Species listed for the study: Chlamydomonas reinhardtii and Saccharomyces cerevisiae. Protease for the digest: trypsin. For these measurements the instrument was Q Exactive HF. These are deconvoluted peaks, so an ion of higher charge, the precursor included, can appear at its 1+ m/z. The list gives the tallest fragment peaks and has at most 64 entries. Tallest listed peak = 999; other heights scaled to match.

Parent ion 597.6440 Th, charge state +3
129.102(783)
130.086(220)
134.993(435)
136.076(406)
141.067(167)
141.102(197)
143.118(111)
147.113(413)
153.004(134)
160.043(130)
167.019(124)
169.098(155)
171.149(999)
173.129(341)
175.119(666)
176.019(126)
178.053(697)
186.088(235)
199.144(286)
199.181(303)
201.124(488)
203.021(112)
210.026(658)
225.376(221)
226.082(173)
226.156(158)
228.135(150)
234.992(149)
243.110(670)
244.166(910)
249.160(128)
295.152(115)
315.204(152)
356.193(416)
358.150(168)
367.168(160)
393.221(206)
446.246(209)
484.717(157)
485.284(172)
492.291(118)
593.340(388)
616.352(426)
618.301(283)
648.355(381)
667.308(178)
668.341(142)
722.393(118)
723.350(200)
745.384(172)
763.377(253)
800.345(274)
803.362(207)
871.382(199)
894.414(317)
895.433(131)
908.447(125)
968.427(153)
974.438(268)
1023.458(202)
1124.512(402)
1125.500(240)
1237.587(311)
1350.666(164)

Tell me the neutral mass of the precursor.
M = (m/z − 1.00728) × 3 = 1789.910 Da.

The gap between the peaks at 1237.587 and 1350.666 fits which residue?
They sit 113.079 apart, and that matches leucine or isoleucine (L/I) (residue mass 113.084).

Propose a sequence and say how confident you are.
{"VVNQLLTEMDGMNAKK": "99%"}

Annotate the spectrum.
y1 147.11 | y6 648.36 | y7 763.38 | y8 894.41 | y9 1023.46 | y10 1124.51 | y11 1237.59 | y12 1350.67 | b2 199.14 | y1-H2O 129.10 | y1-NH3 130.09 | a2 171.15 | int(NQL) 356.19

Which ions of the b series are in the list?
b2.

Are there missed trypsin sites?
1 left uncut: after K15.

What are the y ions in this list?
y1, y6, y7, y8, y9, y10, y11 and y12.

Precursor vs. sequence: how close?
The theoretical m/z is 597.6428, which gives an error of +2.0 ppm.